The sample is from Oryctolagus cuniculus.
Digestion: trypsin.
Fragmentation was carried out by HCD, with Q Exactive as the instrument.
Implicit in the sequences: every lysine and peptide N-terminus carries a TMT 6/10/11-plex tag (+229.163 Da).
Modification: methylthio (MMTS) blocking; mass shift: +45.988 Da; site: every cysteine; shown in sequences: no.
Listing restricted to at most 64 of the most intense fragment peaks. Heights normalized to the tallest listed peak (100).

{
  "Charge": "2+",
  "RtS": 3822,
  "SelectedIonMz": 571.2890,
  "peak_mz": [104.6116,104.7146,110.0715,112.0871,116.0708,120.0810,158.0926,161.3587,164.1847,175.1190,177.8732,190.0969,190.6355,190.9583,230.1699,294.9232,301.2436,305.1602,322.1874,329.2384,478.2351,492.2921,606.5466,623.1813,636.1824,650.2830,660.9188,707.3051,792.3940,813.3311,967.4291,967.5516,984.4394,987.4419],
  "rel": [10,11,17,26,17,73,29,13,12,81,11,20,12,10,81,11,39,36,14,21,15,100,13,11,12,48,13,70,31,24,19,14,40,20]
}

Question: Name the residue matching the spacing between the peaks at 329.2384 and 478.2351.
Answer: The difference is 148.9967, which corresponds to cysteine (C) with methylthio (MMTS) blocking, residue mass 148.9969.

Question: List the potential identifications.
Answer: VCGDGIFR - confident, 99%

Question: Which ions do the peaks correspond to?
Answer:
175.1190  y1
322.1874  y2
492.2921  y4
813.3311  y7
329.2384  b1
478.2351  b2
650.2830  b4
707.3051  b5
158.0926  y1-NH3
305.1602  y2-NH3
301.2436  a1
112.0871  imm(R-NH3)
120.0810  imm(F)
230.1699  intact tag

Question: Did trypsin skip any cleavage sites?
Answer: Missed sites: 0.

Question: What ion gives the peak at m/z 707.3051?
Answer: Peak m/z 707.3051 -> b5: the first 5 residues (VCGDG), charge 1+.